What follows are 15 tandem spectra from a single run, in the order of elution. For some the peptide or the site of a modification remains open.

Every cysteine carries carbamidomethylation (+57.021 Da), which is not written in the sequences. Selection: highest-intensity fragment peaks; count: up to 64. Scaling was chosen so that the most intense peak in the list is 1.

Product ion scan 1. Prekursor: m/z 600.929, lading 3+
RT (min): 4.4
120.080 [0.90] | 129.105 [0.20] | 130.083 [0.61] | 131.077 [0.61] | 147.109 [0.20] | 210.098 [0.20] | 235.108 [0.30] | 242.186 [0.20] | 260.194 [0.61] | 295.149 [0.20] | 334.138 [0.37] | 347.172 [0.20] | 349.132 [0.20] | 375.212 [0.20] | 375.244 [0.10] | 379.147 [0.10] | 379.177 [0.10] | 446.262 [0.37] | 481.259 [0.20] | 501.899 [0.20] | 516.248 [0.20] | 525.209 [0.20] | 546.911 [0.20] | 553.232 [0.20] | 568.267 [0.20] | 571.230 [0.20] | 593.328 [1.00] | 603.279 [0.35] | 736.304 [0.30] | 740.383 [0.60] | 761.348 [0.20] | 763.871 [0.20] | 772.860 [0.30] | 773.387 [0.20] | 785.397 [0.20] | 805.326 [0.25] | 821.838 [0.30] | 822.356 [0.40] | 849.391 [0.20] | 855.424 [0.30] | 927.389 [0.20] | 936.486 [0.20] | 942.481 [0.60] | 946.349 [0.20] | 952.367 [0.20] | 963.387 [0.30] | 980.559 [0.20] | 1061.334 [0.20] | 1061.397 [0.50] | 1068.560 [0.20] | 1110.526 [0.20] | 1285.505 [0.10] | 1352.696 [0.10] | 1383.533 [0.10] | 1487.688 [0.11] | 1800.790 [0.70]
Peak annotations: 120.080 -> F immonium, 242.186 -> y2-H2O, 260.194 -> y2, 334.138 -> int(FAD), 446.262 -> y4, 568.267 -> precursor-H3PO4³⁺, 593.328 -> y5, 740.383 -> y6, 761.348 -> b7-H3PO4, 772.860 -> y13-H3PO4²⁺, 855.424 -> y7, 946.349 -> b8, 963.387 -> b9-H3PO4, 1061.397 -> b9
Candidates, best first:
1) SAS[Phospho]FKEESDFFADLK, probability 75%
2) S[Phospho]ASFKEESDFFADLK, probability 15%

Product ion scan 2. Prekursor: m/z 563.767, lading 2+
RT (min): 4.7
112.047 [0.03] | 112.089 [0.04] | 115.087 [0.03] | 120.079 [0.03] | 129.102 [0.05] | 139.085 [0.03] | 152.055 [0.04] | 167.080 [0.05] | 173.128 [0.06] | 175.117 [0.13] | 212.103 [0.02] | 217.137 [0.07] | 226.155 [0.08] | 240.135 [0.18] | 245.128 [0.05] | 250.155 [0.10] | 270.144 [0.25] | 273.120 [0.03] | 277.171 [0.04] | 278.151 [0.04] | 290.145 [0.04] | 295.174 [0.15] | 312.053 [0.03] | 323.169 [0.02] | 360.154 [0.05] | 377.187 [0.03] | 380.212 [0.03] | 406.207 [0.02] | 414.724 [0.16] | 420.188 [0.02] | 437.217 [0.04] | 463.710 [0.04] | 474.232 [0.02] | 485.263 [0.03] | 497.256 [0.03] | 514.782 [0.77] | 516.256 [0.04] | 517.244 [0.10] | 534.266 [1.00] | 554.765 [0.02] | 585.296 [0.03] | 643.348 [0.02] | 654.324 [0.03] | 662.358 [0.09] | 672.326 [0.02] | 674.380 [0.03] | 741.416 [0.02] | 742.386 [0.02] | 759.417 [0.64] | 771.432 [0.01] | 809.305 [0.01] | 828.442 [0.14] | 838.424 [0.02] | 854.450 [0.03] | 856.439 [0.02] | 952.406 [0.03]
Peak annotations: 120.079 -> F immonium, 173.128 -> a2, 175.117 -> y1, 226.155 -> int(PK), 245.128 -> int(PF), 270.144 -> b3-H3PO4, 273.120 -> y2-NH3, 290.145 -> y2, 323.169 -> y5-NH3²⁺, 360.154 -> int(PFD), 380.212 -> y6²⁺, 414.724 -> y7-H3PO4²⁺, 420.188 -> y3-NH3, 437.217 -> y3, 463.710 -> y7²⁺, 514.782 -> precursor-H3PO4²⁺, 516.256 -> y4-H2O, 517.244 -> y4-NH3, 534.266 -> y4, 554.765 -> precursor-H2O²⁺, 662.358 -> y5, 741.416 -> y6-H2O, 742.386 -> y6-NH3, 759.417 -> y6, 828.442 -> y7-H3PO4, 854.450 -> b8-H3PO4, 952.406 -> b8
Candidates, best first:
1) SLS[Phospho]PKPFDR, probability 99%
Stretches of unproven order: S1-L2

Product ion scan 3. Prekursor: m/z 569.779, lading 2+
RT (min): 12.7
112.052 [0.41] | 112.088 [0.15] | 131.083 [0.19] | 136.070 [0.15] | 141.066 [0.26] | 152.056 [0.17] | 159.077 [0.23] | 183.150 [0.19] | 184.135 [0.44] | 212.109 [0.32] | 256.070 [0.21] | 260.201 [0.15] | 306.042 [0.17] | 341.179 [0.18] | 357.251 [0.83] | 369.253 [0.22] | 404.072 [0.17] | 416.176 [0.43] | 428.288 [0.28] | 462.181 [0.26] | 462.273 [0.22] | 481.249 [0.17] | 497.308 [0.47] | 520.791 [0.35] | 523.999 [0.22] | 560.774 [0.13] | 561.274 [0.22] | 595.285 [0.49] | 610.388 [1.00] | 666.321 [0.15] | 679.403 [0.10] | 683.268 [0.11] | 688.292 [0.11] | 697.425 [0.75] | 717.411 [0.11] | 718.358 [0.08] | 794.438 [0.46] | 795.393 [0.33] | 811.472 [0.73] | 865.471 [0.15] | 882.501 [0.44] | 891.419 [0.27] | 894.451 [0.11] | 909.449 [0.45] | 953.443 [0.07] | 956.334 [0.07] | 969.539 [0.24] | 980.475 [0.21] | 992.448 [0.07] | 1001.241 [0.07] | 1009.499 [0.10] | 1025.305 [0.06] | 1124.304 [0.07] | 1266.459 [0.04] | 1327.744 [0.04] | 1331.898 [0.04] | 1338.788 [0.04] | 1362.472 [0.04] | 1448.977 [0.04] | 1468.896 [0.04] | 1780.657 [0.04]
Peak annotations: 131.083 -> a2, 141.066 -> b2-H2O, 159.077 -> b2, 260.201 -> y2, 357.251 -> y3, 428.288 -> y4, 497.308 -> y5-H3PO4, 520.791 -> precursor-H3PO4²⁺, 560.774 -> precursor-H2O²⁺, 561.274 -> precursor-NH3²⁺, 595.285 -> y5, 610.388 -> y6-H3PO4, 697.425 -> y7-H3PO4, 795.393 -> y7, 811.472 -> y8-H3PO4, 882.501 -> y9-H3PO4, 909.449 -> y8, 969.539 -> y10-H3PO4, 980.475 -> y9, 992.448 -> b10
Candidates, best first:
1) ASANSLS[Phospho]APIK, probability 99%
Stretches of unproven order: A1-S2, S5-L6

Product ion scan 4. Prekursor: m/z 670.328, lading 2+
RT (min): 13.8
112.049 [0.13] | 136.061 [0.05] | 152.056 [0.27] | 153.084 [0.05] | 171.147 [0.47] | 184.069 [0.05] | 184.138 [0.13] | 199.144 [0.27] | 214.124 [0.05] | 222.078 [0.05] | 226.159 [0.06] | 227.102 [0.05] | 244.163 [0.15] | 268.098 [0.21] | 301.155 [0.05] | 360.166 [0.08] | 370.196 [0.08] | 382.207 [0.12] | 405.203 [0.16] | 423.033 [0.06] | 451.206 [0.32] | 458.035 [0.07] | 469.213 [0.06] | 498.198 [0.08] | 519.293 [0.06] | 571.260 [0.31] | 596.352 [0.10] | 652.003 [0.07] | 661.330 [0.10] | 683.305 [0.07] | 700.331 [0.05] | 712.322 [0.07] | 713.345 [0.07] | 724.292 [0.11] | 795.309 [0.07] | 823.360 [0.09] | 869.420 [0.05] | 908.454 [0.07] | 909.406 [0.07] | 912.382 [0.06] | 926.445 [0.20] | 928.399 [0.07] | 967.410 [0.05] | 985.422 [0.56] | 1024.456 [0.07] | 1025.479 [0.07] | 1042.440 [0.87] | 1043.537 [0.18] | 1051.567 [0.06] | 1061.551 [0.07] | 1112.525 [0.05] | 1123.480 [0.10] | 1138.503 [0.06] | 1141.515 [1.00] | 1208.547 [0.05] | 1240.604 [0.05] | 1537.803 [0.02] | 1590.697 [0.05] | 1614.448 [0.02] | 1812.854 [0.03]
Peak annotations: 171.147 -> a2, 199.144 -> b2, 244.163 -> y2, 498.198 -> y4, 571.260 -> y11²⁺, 661.330 -> precursor-H2O²⁺, 712.322 -> y6, 823.360 -> y7-H2O, 928.399 -> y8, 967.410 -> y9-H2O, 985.422 -> y9, 1042.440 -> y10, 1043.537 -> y11-H3PO4, 1141.515 -> y11, 1240.604 -> y12
Candidates, best first:
1) VVVGGSELTSS[Phospho]PK, probability 80%
2) VVVGGSELTS[Phospho]SPK, probability 20%

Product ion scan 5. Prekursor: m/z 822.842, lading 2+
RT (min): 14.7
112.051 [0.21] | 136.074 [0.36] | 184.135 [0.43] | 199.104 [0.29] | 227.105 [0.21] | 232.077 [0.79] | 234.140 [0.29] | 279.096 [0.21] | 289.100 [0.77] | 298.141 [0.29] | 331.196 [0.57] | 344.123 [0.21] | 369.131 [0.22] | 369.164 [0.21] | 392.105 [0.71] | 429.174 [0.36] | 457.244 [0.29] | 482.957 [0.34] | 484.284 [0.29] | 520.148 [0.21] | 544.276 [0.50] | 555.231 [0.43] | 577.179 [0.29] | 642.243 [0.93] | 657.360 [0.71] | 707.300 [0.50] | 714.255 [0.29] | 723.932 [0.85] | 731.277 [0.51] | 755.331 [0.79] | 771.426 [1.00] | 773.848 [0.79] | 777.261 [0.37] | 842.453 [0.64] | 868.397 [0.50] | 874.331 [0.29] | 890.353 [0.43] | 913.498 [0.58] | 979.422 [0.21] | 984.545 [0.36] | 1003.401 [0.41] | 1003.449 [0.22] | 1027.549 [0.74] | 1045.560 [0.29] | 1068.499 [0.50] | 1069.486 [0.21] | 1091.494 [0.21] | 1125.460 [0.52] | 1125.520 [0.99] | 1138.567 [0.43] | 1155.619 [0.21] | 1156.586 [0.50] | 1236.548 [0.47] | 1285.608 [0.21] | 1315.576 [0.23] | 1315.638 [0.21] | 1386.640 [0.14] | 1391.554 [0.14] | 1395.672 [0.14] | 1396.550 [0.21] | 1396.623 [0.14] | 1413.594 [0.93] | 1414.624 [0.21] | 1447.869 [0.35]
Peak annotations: 232.077 -> b2, 234.140 -> y2, 331.196 -> y3, 369.164 -> y7-H2O²⁺, 392.105 -> b3, 457.244 -> y5-H3PO4, 544.276 -> y6-H3PO4, 577.179 -> b5, 642.243 -> y6, 657.360 -> y7-H3PO4, 707.300 -> y13²⁺, 755.331 -> y7, 773.848 -> precursor-H3PO4²⁺, 777.261 -> b7, 890.353 -> b8, 1003.449 -> b9, 1027.549 -> y11-H3PO4, 1068.499 -> y10, 1125.520 -> y11, 1155.619 -> y12-H3PO4, 1236.548 -> y12-NH3, 1315.638 -> y13-H3PO4, 1413.594 -> y13
Candidates, best first:
1) ACCQGAEILSGS[Phospho]PSK, probability 95%
Stretches of unproven order: A1-C2, A6-E7, S10-S12, S14-K15

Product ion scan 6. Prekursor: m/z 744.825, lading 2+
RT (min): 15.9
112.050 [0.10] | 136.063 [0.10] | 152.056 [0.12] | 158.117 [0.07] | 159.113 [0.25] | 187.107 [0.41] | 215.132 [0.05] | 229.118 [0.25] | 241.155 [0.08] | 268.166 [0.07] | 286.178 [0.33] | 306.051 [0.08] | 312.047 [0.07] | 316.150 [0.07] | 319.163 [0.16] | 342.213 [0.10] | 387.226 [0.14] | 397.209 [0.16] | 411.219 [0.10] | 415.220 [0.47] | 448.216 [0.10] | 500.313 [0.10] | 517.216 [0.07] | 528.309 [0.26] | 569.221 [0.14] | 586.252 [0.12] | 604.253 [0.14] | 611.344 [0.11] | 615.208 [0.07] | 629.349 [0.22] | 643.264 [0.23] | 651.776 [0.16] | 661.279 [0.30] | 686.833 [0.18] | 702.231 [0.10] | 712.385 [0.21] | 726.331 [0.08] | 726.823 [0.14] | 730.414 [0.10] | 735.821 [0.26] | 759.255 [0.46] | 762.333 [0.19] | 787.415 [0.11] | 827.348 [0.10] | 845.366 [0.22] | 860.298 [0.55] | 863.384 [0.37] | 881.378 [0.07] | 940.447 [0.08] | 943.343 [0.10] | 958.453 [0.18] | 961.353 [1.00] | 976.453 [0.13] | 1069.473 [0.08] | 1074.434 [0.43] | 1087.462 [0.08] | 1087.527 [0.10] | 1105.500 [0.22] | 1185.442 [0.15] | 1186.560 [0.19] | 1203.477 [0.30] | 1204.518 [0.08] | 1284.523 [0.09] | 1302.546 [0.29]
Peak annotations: 159.113 -> a2, 187.107 -> b2, 229.118 -> int(VE), 268.166 -> b3-H2O, 286.178 -> b3, 319.163 -> y3, 387.226 -> a4, 397.209 -> b4-H2O, 415.220 -> b4, 517.216 -> y5-H3PO4, 528.309 -> b5, 604.253 -> y6-H3PO4, 611.344 -> b6-H2O, 615.208 -> y5, 629.349 -> b6, 643.264 -> y12-NH3²⁺, 651.776 -> y12²⁺, 661.279 -> y7-H3PO4, 702.231 -> y6, 712.385 -> b7-H2O, 735.821 -> precursor-H2O²⁺, 759.255 -> y7, 762.333 -> y8-H3PO4, 787.415 -> b8, 860.298 -> y8, 863.384 -> y9-H3PO4, 943.343 -> y9-H2O, 961.353 -> y9, 976.453 -> y10-H3PO4, 1074.434 -> y10, 1105.500 -> y11-H3PO4, 1203.477 -> y11, 1284.523 -> y12-H2O, 1302.546 -> y12
Candidates, best first:
1) SVVELTTGSS[Phospho]EDGK, probability 90%
2) SVVELTTGS[Phospho]SEDGK, probability 5%
Stretches of unproven order: S1-V2, S10-E11, D12-K14

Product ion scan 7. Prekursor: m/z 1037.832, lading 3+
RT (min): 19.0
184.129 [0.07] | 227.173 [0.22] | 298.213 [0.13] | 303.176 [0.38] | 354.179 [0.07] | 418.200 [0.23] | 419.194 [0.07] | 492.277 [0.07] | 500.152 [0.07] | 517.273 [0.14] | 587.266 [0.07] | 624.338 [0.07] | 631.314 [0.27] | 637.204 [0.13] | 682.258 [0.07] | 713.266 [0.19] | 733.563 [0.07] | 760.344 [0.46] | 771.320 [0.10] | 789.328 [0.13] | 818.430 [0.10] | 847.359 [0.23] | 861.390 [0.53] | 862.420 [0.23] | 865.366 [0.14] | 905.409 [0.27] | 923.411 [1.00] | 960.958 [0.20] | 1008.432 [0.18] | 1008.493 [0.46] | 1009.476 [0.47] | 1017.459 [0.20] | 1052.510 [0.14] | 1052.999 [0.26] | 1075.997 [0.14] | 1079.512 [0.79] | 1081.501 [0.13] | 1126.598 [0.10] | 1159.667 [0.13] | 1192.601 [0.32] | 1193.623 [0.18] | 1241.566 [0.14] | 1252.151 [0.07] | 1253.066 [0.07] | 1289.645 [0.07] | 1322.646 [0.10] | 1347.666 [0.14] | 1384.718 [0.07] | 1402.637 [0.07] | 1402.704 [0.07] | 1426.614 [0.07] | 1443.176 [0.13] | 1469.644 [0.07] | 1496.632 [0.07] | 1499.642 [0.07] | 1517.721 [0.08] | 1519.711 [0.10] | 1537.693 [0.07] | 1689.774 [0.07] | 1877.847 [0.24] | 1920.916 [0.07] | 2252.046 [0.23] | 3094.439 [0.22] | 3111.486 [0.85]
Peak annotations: 227.173 -> b2, 298.213 -> b3, 303.176 -> y2, 418.200 -> y3, 517.273 -> y4, 631.314 -> y5, 760.344 -> y6, 861.390 -> y7, 1008.493 -> y8, 1052.510 -> b19²⁺, 1079.512 -> y9, 1192.601 -> y10, 1402.704 -> b12, 1517.721 -> b13, 1519.711 -> y13-H2O, 1537.693 -> y13, 1689.774 -> b15
Candidates, best first:
1) LIAFYDDNHISIDGDTEIAFTENVDQR, probability 90%
Stretches of unproven order: F4-I12, T16-E17, Q26-R27

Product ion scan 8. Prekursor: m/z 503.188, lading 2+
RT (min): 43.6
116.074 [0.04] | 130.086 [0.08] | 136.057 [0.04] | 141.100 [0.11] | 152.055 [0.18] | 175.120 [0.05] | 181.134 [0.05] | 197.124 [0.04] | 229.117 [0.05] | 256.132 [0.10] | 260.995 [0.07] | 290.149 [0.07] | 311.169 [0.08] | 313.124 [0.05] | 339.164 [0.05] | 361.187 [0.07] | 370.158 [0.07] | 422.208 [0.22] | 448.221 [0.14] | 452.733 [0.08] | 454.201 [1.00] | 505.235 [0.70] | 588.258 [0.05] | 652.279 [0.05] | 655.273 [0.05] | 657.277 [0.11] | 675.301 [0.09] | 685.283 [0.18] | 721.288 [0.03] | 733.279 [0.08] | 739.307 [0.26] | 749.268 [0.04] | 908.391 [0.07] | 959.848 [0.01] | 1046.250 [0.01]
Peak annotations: 175.120 -> y1, 256.132 -> b3-H3PO4, 290.149 -> y2, 361.187 -> y3, 370.158 -> y7²⁺, 448.221 -> y4, 454.201 -> precursor-H3PO4²⁺, 505.235 -> y5, 652.279 -> y6, 721.288 -> y7-H2O, 733.279 -> b8-H3PO4, 739.307 -> y7
Candidates, best first:
1) S[Phospho]VSM[Oxidation]GSADR, probability 99%
Stretches of unproven order: S1-V2

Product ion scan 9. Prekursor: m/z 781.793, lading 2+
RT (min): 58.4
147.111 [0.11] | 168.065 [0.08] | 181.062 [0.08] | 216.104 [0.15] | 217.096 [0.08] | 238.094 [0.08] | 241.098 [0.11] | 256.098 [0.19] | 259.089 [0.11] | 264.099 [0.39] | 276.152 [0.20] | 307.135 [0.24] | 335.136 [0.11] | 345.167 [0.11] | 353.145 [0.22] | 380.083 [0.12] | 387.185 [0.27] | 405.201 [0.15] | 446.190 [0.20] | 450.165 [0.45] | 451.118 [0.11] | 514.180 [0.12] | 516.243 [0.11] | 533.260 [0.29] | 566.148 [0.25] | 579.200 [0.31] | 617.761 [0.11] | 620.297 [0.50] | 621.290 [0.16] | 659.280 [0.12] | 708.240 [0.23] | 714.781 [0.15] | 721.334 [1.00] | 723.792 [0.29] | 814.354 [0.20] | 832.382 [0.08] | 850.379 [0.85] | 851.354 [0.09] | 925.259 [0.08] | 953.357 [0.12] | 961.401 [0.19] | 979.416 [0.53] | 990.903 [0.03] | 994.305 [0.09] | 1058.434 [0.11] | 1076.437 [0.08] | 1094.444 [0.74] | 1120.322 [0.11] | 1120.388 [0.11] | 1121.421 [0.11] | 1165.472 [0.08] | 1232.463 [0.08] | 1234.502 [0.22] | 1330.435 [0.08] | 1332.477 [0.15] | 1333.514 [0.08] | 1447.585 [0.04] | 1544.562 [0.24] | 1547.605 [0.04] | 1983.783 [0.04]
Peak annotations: 147.111 -> y1, 259.089 -> int(EE), 276.152 -> y2, 380.083 -> b3-H2O, 387.185 -> y3-H2O, 405.201 -> y3, 451.118 -> b4-H2O, 533.260 -> y4, 566.148 -> b5-H2O, 617.761 -> y11-H3PO4²⁺, 620.297 -> y5, 721.334 -> y6, 832.382 -> y7-H2O, 850.379 -> y7, 961.401 -> y8-H2O, 979.416 -> y8, 1076.437 -> y9-H2O, 1094.444 -> y9, 1165.472 -> y10, 1234.502 -> y11-H3PO4, 1332.477 -> y11
Candidates, best first:
1) ETS[Phospho]ADEETSQEEK, probability 95%
Species: Arabidopsis thaliana; Stretches of unproven order: E1-T2

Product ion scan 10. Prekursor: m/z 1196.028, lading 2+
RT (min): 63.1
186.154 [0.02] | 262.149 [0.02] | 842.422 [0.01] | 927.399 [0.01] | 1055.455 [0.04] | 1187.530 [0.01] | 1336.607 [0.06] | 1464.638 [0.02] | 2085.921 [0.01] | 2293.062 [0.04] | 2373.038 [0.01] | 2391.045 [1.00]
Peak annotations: 262.149 -> y2, 927.399 -> b7, 1055.455 -> b9, 1187.530 -> precursor-NH3²⁺, 1336.607 -> b12, 1464.638 -> y14, 2391.045 -> precursor
Candidates, best first:
1) KFS[Phospho]EQNIGAPPSYEEAVSDSR, probability 60%
2) something else, probability 40%

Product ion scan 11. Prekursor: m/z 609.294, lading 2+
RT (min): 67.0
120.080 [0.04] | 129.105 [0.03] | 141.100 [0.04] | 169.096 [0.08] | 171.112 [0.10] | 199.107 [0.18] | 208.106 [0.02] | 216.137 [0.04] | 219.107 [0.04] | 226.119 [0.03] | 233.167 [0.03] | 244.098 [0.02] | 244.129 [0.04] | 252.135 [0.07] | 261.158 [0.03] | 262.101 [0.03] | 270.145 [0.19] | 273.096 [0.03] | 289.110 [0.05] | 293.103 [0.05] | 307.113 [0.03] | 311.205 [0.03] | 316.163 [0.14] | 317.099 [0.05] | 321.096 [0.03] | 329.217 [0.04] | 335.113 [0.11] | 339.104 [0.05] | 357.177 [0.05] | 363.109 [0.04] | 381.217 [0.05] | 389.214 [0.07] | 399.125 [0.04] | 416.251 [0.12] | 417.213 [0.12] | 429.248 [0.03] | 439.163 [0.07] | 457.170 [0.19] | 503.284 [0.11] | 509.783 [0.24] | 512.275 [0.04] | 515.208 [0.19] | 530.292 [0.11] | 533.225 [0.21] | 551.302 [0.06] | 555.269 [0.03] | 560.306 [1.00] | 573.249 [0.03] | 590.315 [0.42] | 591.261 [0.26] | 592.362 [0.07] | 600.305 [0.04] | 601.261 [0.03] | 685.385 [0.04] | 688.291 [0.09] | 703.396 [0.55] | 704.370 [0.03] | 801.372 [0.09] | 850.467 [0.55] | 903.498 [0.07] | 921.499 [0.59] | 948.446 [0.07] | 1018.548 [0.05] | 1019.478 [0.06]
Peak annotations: 120.080 -> F immonium, 169.096 -> int(PA), 171.112 -> a2, 199.107 -> b2, 216.137 -> y2-H3PO4, 233.167 -> int(FL-CO), 252.135 -> b3-H2O, 261.158 -> int(FL), 262.101 -> int(SSS), 270.145 -> b3, 316.163 -> int(PAF), 329.217 -> y3-H3PO4, 416.251 -> y4-H3PO4, 417.213 -> b4, 429.248 -> int(PAFL), 503.284 -> y5-H3PO4, 509.783 -> y10-H3PO4²⁺, 530.292 -> b5, 560.306 -> precursor-H3PO4²⁺, 590.315 -> y6-H3PO4, 601.261 -> y5, 688.291 -> y6, 703.396 -> y7-H3PO4, 704.370 -> b7, 801.372 -> y7, 850.467 -> y8-H3PO4, 921.499 -> y9-H3PO4, 948.446 -> y8, 1018.548 -> y10-H3PO4, 1019.478 -> y9
Candidates, best first:
1) TPAFLSSSLS[Phospho]K, probability 95%
Stretches of unproven order: T1-P2, S8-K11

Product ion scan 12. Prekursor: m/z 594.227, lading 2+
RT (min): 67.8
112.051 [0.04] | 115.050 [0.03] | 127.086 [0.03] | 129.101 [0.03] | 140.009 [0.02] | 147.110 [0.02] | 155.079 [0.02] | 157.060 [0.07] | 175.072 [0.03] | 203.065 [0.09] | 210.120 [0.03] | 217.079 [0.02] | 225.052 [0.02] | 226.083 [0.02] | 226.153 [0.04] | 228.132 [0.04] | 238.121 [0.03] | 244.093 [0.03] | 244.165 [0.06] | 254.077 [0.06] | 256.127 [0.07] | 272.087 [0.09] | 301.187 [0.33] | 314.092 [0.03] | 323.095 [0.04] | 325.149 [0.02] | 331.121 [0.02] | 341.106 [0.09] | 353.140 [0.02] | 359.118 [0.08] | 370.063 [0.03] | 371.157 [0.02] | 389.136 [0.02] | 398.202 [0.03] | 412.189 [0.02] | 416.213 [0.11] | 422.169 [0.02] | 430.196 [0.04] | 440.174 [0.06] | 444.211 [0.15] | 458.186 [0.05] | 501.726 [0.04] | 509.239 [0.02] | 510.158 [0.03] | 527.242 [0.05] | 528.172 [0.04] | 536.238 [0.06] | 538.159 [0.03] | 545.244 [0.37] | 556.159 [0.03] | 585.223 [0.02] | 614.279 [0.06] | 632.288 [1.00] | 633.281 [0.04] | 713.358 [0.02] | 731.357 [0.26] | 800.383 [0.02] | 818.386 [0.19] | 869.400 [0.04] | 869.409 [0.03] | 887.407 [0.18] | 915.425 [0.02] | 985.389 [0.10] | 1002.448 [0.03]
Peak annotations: 127.086 -> int(GP-CO), 129.101 -> y1-H2O, 147.110 -> y1, 155.079 -> int(GP), 175.072 -> a2, 203.065 -> b2, 217.079 -> int(SE), 226.153 -> y2-H2O, 244.165 -> y2, 272.087 -> b3-H3PO4, 301.187 -> y3, 359.118 -> b4-H3PO4, 370.063 -> b3, 398.202 -> y4-H2O, 416.213 -> y4, 444.211 -> y9-H3PO4²⁺, 458.186 -> b5-H3PO4, 501.726 -> y10-H3PO4²⁺, 527.242 -> y5-H2O, 528.172 -> a5, 538.159 -> b5-H2O, 545.244 -> precursor-H3PO4²⁺, 556.159 -> b5, 585.223 -> precursor-H2O²⁺, 614.279 -> y6-H2O, 632.288 -> y6, 731.357 -> y7, 800.383 -> y8-H2O, 818.386 -> y8, 887.407 -> y9-H3PO4, 985.389 -> y9, 1002.448 -> y10-H3PO4
Candidates, best first:
1) SDS[Phospho]SVSEDGPK, probability 99%
Stretches of unproven order: S1-D2, S6-E7

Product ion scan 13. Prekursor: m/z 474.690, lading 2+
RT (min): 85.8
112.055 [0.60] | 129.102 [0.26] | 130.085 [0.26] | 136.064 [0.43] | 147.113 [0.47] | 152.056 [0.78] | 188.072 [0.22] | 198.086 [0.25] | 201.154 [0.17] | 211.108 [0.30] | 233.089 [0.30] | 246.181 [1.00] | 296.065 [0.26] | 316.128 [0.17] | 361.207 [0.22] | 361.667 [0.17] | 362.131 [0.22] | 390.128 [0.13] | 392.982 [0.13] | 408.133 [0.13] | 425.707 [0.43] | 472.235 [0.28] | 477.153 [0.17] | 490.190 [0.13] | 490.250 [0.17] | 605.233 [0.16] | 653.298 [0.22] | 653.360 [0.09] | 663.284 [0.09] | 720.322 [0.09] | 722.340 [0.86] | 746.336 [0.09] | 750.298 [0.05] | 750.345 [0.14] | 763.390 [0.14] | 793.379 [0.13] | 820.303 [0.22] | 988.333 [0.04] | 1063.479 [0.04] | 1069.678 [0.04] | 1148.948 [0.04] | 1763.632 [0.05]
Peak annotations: 129.102 -> y1-H2O, 130.085 -> y1-NH3, 147.113 -> y1, 198.086 -> b3-H3PO4, 246.181 -> y2, 296.065 -> b3, 361.207 -> y3, 361.667 -> y6-H3PO4²⁺, 472.235 -> y4-H2O, 490.190 -> b5-H3PO4, 490.250 -> y4, 722.340 -> y6-H3PO4, 793.379 -> y7-H3PO4
Candidates, best first:
1) GAS[Phospho]YEDVK, probability 99%
Stretches of unproven order: G1-S3

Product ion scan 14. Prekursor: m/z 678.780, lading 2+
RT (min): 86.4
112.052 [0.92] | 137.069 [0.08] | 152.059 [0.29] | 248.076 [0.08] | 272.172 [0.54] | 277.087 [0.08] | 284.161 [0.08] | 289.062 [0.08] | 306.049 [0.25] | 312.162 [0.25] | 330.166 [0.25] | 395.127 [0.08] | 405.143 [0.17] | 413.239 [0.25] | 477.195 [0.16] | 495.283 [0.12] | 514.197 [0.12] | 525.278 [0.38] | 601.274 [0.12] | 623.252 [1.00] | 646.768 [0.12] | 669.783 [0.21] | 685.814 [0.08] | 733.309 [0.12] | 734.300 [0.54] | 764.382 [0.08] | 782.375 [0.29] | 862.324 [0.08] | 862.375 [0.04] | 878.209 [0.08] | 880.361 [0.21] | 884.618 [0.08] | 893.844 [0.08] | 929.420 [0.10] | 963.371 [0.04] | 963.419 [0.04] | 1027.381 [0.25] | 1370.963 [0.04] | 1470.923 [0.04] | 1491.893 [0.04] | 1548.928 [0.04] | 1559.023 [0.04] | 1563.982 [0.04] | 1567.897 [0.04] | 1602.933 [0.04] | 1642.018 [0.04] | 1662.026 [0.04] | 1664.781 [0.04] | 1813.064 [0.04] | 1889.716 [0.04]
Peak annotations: 272.172 -> y2, 277.087 -> int(M[Oxidation]E), 330.166 -> b3, 405.143 -> int(M[Oxidation]EQ), 477.195 -> b4, 514.197 -> y8²⁺, 525.278 -> y5-H3PO4, 623.252 -> y5, 669.783 -> precursor-H2O²⁺, 733.309 -> y6-H2O, 734.300 -> b6, 782.375 -> y7-H3PO4, 880.361 -> y7, 929.420 -> y8-H3PO4, 1027.381 -> y8
Candidates, best first:
1) DTIM[Oxidation]EQPSS[Phospho]PR, probability 85%
2) something else, probability 15%
Stretches of unproven order: D1-I3, E5-Q6, P7-S9, P10-R11

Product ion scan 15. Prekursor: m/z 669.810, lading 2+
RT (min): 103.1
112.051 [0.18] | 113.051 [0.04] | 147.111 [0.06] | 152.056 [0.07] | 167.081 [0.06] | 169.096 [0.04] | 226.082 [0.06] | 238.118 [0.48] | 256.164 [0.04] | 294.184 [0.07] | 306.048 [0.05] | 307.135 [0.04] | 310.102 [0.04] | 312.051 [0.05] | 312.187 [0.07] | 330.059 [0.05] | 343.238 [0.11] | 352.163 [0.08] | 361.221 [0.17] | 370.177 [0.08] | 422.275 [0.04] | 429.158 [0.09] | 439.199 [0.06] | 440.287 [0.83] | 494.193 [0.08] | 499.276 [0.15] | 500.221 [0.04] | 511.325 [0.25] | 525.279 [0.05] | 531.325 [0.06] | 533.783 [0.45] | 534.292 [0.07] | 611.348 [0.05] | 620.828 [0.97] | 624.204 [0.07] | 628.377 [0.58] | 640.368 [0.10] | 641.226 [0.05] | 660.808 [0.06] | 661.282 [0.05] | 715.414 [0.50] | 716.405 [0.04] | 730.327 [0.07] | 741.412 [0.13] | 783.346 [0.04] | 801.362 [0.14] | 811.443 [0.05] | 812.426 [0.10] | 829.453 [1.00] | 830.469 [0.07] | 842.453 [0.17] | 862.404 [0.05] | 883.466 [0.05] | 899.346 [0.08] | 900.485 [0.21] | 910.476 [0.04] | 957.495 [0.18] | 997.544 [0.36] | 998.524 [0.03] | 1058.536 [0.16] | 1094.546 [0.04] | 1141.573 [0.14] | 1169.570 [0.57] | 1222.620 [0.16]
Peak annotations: 169.096 -> int(PA), 361.221 -> y3, 499.276 -> y10²⁺, 531.325 -> y5, 533.783 -> y11-H3PO4²⁺, 611.348 -> y6-NH3, 624.204 -> b6, 628.377 -> y6, 660.808 -> precursor-H2O²⁺, 715.414 -> y7, 811.443 -> y8-H2O, 812.426 -> y8-NH3, 829.453 -> y8, 883.466 -> y9-NH3, 900.485 -> y9, 997.544 -> y10
Candidates, best first:
1) SSS[Phospho]PANSPAVSVR, probability 90%
Stretches of unproven order: S1-S3, A9-V10, S11-R13

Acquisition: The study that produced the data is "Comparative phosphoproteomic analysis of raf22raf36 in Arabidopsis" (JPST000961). The sample material stems from Arabidopsis thaliana. The digest was prepared with trypsin. Recorded on TripleTOF 5600.